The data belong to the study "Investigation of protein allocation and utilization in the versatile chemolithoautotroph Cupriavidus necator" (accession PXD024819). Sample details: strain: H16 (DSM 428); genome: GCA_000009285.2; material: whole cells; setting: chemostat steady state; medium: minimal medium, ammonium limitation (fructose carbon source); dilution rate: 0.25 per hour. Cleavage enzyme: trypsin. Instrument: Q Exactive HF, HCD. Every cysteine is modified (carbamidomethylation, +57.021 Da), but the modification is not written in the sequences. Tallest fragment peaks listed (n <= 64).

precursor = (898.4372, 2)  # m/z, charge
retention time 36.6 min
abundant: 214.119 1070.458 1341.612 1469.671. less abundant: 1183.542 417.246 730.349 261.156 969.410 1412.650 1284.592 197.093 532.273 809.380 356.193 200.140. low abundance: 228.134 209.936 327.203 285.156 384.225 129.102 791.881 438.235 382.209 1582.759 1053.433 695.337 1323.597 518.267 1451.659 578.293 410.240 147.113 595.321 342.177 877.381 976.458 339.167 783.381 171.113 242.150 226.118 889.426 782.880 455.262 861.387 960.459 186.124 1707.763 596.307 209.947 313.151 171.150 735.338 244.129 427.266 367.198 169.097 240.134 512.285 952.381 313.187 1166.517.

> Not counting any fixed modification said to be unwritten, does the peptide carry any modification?
None.

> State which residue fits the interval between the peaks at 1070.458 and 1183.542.
The spacing of 113.084 matches leucine or isoleucine (L/I), whose residue mass is 113.084.

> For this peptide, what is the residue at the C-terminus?
Lysine, K.

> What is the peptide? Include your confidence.
1. VNIGAGTITCNYDGVNK - 0.99

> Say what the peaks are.
129.10: y1-H2O
147.11: y1
171.11: IG internal
186.12: a2
197.09: b2-NH3
200.14: NI-CO internal
214.12: b2
228.13: NI internal
242.15: IGA internal
244.13: y2-NH3
261.16: y2
285.16: NIG internal
327.20: b3
356.19: NIGA internal
367.20: b4-NH3
384.23: b4
417.25: y4
427.27: a5
438.24: b5-NH3
455.26: b5
512.29: b6
532.27: y5
595.32: b7-H2O
596.31: b7-NH3
695.34: y6
735.34: y14²⁺
782.88: y15-H2O²⁺
783.38: y15-H2O²⁺ 13C
791.88: y15²⁺
809.38: y7
889.43: precursor-H2O²⁺
952.38: y8-NH3
969.41: y8
1053.43: y9-NH3
1070.46: y9
1166.52: y10-NH3
1183.54: y10
1284.59: y11
1323.60: y12-H2O
1341.61: y12
1412.65: y13
1451.66: y14-H2O
1469.67: y14
1582.76: y15

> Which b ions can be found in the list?
b2, b3, b4, b5 and b6.

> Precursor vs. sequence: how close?
That is an error of +1.6 ppm, since the calculated m/z is 898.4358.

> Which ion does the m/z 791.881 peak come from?
What appears at m/z 791.881 is y15²⁺, namely the last 15 residues (IGAGTITCNYDGVNK), charge 2+.